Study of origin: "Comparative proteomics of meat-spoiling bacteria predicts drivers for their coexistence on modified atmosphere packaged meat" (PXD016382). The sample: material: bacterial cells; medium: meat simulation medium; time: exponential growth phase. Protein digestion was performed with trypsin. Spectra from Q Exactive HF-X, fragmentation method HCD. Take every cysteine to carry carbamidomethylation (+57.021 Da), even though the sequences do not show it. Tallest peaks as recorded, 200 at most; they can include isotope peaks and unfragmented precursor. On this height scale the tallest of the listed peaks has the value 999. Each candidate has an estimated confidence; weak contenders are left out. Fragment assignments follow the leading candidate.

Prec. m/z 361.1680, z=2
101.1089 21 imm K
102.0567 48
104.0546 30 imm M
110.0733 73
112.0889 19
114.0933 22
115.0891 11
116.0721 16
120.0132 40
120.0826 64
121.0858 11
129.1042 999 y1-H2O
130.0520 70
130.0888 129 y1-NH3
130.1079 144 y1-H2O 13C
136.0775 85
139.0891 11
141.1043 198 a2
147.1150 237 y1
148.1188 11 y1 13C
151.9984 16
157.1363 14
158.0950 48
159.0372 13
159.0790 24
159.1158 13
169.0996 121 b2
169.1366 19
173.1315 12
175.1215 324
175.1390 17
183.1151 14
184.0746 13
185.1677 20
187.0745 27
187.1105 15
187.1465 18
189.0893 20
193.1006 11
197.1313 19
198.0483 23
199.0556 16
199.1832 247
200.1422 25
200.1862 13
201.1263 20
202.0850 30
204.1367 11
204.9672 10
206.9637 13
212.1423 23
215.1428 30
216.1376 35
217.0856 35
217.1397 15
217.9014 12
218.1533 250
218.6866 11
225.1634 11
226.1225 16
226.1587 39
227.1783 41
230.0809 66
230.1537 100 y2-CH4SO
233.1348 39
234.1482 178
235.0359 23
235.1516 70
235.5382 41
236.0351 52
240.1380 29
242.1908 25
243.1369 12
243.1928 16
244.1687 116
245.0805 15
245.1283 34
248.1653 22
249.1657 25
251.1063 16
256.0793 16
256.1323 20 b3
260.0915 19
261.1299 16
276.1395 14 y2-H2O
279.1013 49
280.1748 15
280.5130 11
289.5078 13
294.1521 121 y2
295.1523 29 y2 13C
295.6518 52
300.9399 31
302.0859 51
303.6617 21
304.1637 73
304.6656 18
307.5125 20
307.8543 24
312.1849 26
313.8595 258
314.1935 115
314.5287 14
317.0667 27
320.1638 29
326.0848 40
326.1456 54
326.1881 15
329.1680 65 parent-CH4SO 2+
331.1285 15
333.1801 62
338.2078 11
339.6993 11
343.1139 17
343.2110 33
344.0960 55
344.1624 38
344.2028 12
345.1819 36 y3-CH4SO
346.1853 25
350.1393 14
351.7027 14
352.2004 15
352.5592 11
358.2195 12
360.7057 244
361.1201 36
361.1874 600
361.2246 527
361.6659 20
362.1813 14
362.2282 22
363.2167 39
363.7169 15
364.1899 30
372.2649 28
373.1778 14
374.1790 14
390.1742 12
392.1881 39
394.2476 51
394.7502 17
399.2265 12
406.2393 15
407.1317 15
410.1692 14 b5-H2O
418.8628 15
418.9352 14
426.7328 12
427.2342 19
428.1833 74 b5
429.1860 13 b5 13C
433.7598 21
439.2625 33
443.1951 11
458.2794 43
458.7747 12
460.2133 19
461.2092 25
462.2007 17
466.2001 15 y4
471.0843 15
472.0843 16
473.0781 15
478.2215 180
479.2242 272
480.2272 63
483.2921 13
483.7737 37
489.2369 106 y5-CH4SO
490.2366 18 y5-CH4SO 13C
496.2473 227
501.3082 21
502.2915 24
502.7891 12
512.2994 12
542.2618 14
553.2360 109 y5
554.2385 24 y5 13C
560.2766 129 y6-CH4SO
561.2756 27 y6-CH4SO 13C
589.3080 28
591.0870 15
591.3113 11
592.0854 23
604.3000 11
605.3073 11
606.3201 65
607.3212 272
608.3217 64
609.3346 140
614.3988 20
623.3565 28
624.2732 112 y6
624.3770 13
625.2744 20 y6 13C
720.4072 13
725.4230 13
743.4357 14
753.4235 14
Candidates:
#1 PASGDM[Oxidation]K, probability 0.60
Precursor neutral mass: 720.321 Da